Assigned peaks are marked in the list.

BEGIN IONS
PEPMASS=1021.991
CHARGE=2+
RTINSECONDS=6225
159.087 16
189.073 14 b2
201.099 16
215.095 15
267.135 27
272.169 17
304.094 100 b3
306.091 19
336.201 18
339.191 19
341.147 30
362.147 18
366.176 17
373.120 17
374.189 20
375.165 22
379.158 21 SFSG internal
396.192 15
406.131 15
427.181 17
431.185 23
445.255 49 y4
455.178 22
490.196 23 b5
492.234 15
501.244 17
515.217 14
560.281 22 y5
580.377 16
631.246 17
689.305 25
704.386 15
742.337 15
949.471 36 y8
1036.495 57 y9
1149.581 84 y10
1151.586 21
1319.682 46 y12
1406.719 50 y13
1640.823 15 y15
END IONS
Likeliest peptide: GMDVSFSGILSFIEDAAQR 99%
Formula: C89H139N23O30S
Calculated monoisotopic mass: 2041.9779 Da

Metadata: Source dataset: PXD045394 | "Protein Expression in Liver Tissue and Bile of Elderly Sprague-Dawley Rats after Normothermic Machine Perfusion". Sampled organism(s): Rattus norvegicus. The study asks how donor age affects liver graft quality during normothermic ex vivo machine perfusion. Livers from 3- and 12-month-old rats were either perfused for 6 hours at 37 °C or kept in static cold storage as reference (6 per group). Liver tissue and bile after perfusion were analysed by label-free proteomics. The sample: strain: Sprague-Dawley; material: liver tissue. Digested with trypsin. Acquisition instrument: impact II.